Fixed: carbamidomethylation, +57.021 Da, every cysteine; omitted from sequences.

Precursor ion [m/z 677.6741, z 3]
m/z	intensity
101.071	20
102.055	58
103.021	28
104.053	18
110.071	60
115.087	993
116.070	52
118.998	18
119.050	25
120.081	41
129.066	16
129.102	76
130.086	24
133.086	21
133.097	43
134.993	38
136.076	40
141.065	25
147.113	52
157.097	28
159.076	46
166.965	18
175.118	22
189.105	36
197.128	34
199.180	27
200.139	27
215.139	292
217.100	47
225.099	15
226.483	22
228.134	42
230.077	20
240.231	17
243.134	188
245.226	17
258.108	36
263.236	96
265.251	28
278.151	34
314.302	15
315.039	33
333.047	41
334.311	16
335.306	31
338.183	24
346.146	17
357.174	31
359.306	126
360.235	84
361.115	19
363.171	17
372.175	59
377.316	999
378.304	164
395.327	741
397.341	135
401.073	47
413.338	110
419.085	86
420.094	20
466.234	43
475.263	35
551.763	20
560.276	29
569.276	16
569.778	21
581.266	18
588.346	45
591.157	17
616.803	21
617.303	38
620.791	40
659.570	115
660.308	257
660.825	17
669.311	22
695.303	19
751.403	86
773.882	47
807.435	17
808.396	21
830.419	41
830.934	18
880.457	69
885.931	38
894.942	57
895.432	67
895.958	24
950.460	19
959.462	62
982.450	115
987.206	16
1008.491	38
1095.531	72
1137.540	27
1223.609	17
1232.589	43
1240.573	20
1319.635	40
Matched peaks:
y_1 +K 147.113
y_2 +M 278.151
y_4 +ST 466.234
y_5 +D 581.266
y_6 +N 695.303
y_7 +L 808.396
y_8 +S 895.432
y_9 +S 982.450
y_10 +L 1095.531
y_11 +H 1232.589
y_11^2+ 616.803
y_12 +S 1319.635
y_12^2+ 660.308
y_14^2+ +NL 773.882
y_15^2+ +I 830.419
y_16^2+ +E 894.942
y_17^2+ +E 959.462
b_2 +LE 243.134
b_3 +E 372.175
b_11 1223.609
y_1-H2O 129.102
y_1-NH3 130.086
y_16-H2O^2+ 885.931
y_17-H2O^2+ 950.460
a_2 215.139
internal-LSH 338.183
internal-EIN 357.174
Imm-E 102.055
Imm-M 104.053
Imm-H 110.071
Matches:
  LEEINLSHLSSLNDSTMK, probability 99%
Mods: none; Calculated monoisotopic mass: 2029.9990 Da; Error: +0.7 ppm; Share of listed intensity explained: 26%; Organism: Saccharomyces cerevisiae

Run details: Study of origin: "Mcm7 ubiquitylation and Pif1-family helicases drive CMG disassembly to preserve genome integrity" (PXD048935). The sample analysed here came from Saccharomyces cerevisiae. IgG bead immunoprecipitation from S-phase yeast extracts; SDS-PAGE on 4-12% Bis-Tris gels; each lane cut into 40 slices, trypsin digested (GeLC40); LC-MS/MS on Orbitrap Exploris 480; Scaffold analysis. Experimental condition: strain: W303 background; material: cell extract immunoprecipitate; time: mid S-phase; extract: IgG immunoprecipitation, gel lane cut into 40 slices. Digestion protease: trypsin. Acquisition was done on Orbitrap Exploris 480.